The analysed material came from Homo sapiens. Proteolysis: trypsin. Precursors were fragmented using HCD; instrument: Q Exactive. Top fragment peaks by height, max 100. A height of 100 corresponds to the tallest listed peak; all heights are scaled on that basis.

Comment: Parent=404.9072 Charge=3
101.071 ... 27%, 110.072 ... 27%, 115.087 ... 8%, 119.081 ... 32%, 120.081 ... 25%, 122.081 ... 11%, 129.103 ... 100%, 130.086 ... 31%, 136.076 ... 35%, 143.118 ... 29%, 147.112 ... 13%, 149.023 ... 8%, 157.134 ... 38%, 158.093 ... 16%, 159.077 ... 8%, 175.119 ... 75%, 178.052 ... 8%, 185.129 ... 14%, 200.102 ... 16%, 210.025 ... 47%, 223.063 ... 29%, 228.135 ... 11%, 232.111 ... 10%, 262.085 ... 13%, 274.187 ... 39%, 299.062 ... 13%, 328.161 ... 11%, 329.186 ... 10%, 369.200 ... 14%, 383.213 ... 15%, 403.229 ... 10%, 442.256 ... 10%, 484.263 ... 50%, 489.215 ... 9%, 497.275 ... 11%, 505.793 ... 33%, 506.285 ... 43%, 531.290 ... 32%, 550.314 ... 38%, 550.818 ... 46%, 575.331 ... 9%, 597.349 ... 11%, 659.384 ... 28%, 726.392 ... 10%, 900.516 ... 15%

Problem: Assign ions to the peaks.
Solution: 175.119 (y1 +R) | 274.187 (y2 +V) | 403.229 (y3 +E) | 531.290 (y4 +Q) | 659.384 (y5 +K) | 900.516 (y7 +QI) | 550.314 (y9 2+ +AQ) | 185.129 (b2 +LA) | 158.093 (y1-NH3) | 442.256 (y7-NH3 2+) | 505.793 (y8-H2O 2+) | 506.285 (y8-NH3 2+) | 157.134 (a2) | 328.161 (AQQ internal) | 101.071 (Q immonium) | 550.818 (y9 2+ 13C)

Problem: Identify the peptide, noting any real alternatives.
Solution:
* LAQQIKQEVR: 0.99

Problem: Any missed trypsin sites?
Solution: Number missed: 1, directly after K6.

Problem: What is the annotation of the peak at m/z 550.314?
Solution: m/z 550.314 is assigned as y9 2+, that is, the last 9 residues (AQQIKQEVR), charge 2+.

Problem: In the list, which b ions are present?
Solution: b2.